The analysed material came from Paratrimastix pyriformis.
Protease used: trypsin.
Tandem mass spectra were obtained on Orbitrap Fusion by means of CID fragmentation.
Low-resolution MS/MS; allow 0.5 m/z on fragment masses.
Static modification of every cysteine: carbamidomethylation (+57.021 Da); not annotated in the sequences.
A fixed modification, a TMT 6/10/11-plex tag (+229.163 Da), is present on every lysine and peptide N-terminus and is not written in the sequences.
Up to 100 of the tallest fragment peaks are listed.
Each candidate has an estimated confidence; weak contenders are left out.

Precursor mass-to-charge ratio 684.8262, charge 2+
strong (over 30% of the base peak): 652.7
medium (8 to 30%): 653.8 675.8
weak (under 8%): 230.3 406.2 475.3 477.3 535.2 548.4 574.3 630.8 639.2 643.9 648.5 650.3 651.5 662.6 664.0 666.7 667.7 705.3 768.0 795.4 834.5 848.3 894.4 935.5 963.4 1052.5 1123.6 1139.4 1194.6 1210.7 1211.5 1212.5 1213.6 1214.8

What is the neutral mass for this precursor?
Taking the proton mass 1.00728 off the m/z and then multiplying by 2 gives 1367.638 Da.

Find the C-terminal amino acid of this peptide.
Arginine, symbol R.

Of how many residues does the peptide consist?
A total of 10 residues.

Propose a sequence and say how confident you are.
#1 SGTVMEECAR, probability 0.99

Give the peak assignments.
406.2 is y3, 535.2 is y4, 894.4 is y7, 475.3 is b3, 574.3 is b4, 705.3 is b5, 834.5 is b6, 963.4 is b7, 675.8 is precursor-H2O++

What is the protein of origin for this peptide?
Transformation/transcription domain-associated protein (PAPYR_1892, A0ABQ8URJ0), residues 1271 to 1280.

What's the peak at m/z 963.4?
The peak at m/z 963.4 comes from b7, that is, the first 7 residues (SGTVMEE), charge 1+.

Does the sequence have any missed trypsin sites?
Missed sites: 0.

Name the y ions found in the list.
y3, y4 and y7.